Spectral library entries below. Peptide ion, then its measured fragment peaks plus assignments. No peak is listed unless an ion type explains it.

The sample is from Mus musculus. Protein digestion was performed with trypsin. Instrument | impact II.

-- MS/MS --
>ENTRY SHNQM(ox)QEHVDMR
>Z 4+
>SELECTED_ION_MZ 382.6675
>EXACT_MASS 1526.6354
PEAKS
175.118|137 (y1)
197.105|55 (a2)
207.090|71 (b2-H2O)
224.114|39 (HN-CO internal)
225.099|456 (b2)
249.101|117 (EH-H2O internal)
252.111|66 (HN internal)
267.112|74 (EH internal)
289.135|96 (y2-NH3)
306.161|1000 (y2)
321.131|95 (b3-H2O)
322.113|65 (b3-NH3)
339.142|221 (b3)
352.166|52 (HVD internal)
380.169|32 (HNQ internal)
404.163|65 (y3-NH3)
421.188|436 (y3)
449.204|72 (y7-NH3^2)
467.201|74 (b4)
520.257|317 (y4)
657.316|111 (y5)
768.346|37 (y6-H2O)
897.394|41 (y7-NH3)
Estimated confidence: 99%